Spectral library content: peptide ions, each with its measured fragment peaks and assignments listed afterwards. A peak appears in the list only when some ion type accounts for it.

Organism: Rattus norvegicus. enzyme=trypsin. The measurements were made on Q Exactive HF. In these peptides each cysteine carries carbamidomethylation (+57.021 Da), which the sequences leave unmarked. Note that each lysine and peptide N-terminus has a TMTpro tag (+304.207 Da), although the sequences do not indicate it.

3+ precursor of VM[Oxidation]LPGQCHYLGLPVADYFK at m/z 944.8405
110.071	38 [imm H]
136.076	4 [imm Y]
283.140	6 [PGQ internal]
305.214	6 [intact tag]
376.288	9 [a1]
383.193	6 [PVAD internal]
404.283	12 [b1]
451.320	25 [y1]
487.320	5 [b2-CH4SO]
551.318	10 [b2]
598.389	21 [y2]
600.404	15 [b3-CH4SO]
636.407	4 [a3]
664.402	32 [b3]
743.293	4 [PGQCHY internal]
761.452	32 [b4]
818.477	4 [b5]
876.479	18 [y4]
882.537	9 [b6-CH4SO]
946.535	15 [b6]
947.517	29 [y5]
1042.567	16 [b7-CH4SO]
1046.584	7 [y6]
1078.574	4 [a7]
1106.566	34 [b7]
1125.627	4 [y7-H2O]
1143.637	100 [y7]
1179.627	25 [b8-CH4SO]
1215.629	32 [a8]
1243.624	56 [b8]
1256.723	6 [y8]
1313.744	19 [y9]
1342.690	24 [b9-CH4SO]
1378.693	32 [a9]
1406.688	43 [b9]
1426.828	11 [y10]
1455.774	18 [b10-CH4SO]
1491.777	5 [a10]
1512.796	39 [b11-CH4SO]
1519.773	26 [b10]
1576.793	58 [b11]
1589.891	4 [y11]
1625.880	13 [b12-CH4SO]
1661.881	12 [a12]
1689.877	17 [b12]
2169.115	7 [y16]
How sure: very strong

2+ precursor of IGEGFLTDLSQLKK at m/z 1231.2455
305.214	5 [intact tag]
390.303	4 [a1]
418.298	11 [b1]
451.319	6 [y1]
475.319	2 [b2]
576.367	1 [a3]
604.362	6 [b3]
661.384	3 [b4]
780.456	3 [a5]
808.451	6 [b5]
883.621	9 [y2]
921.535	6 [b6]
996.706	6 [y3]
1022.586	3 [b7]
1124.764	3 [y4]
1137.610	11 [b8]
1211.796	7 [y5]
1250.695	4 [b9]
1324.880	12 [y6]
1337.728	2 [b10]
1439.906	4 [y7]
1447.774	1 [b11-H2O]
1465.784	3 [b11]
1540.954	6 [y8]
1578.868	3 [b12]
1654.036	4 [y9]
1801.106	2 [y10]
1858.128	5 [y11]
1987.173	1 [y12]
2011.171	6 [b13]
2044.192	5 [y13]
2461.484	100 [precursor]
How sure: very strong

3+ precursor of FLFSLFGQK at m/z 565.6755
120.081	100 [imm F]
177.102	2 [FG-CO internal]
186.087	3 [GQ internal]
205.097	4 [FG internal]
226.163	2 [y1++]
281.679	8 [y2-NH3++]
290.193	2 [y2++]
305.214	9 [intact tag]
310.190	1 [y3-NH3++]
333.155	1 [FGQ internal]
424.288	6 [a1]
451.319	46 [y1]
452.282	35 [b1]
537.372	4 [a2]
561.370	1 [y2-H2O]
562.351	9 [y2-NH3]
579.378	13 [y2]
619.373	10 [y3-NH3]
636.399	53 [y3]
684.440	5 [a3]
712.435	37 [b3]
766.439	3 [y4-NH3]
771.471	7 [a4]
781.456	67 [b4-H2O]
783.467	18 [y4]
799.466	70 [b4]
884.555	8 [a5]
894.540	15 [b5-H2O]
912.550	20 [b5]
1031.625	1 [a6]
1059.619	1 [b6]
How sure: very strong

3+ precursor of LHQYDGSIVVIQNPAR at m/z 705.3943
110.071	28 [imm H]
136.076	11 [imm Y]
175.119	10 [y1]
185.165	4 [IV-CO internal]
213.160	3 [IV internal]
266.125	3 [HQ internal]
305.215	7 [intact tag]
326.182	12 [y3-NH3]
342.211	59 [b3++]
390.304	7 [a1]
418.299	35 [b1]
440.225	7 [y4-NH3]
457.252	12 [y4]
527.363	17 [a2]
555.357	11 [b2]
568.284	5 [y5-NH3]
585.311	21 [y5]
655.421	15 [a3]
683.417	14 [b3]
698.395	51 [y6]
780.437	3 [y7-NH3]
797.463	78 [y7]
818.484	9 [a4]
846.479	16 [b4]
879.503	3 [y8-NH3]
896.531	83 [y8]
944.479	5 [b5-NH3]
961.506	35 [b5]
1001.502	4 [b6-NH3]
1009.616	23 [y9]
1018.528	30 [b6]
1077.565	21 [a7]
1087.549	100 [b7-H2O]
1096.649	12 [y10]
1105.560	46 [b7]
1153.670	34 [y11]
1190.649	11 [a8]
1200.633	24 [b8-H2O]
1218.645	11 [b8]
1251.669	2 [y12-NH3]
1268.697	30 [y12]
1317.713	8 [b9]
1431.760	20 [y13]
1559.820	2 [y14]
How sure: very strong

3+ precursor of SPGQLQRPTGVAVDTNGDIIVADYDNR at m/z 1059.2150
175.119	2 [y1]
272.135	2 [y2-NH3]
289.162	16 [y2]
305.214	1 [intact tag]
364.251	1 [a1]
392.246	7 [b1]
567.252	12 [y4]
674.380	2 [b4]
682.279	1 [y5]
753.316	3 [y6]
787.463	1 [b5]
852.384	3 [y7]
965.468	3 [y8]
1054.599	1 [b7-NH3]
1071.624	3 [b7]
1078.553	9 [y9]
1250.600	2 [y11]
1364.642	1 [y12]
1425.813	2 [b11]
1465.692	10 [y13]
1496.850	3 [b12]
1580.714	2 [y14]
1595.918	3 [b13]
1710.945	13 [b14]
1811.990	1 [b15]
1926.033	1 [b16]
2081.064	1 [b18-NH3]
2098.084	16 [b18]
2105.012	1 [y20]
2211.169	6 [b19]
2324.254	4 [b20]
2423.321	2 [b21]
2609.385	6 [b23]
2767.368	2 [y26-NH3]
2784.390	13 [y26]
2887.477	5 [b25]
2984.469	2 [b26-NH3]
3175.628	100 [precursor]
How sure: very strong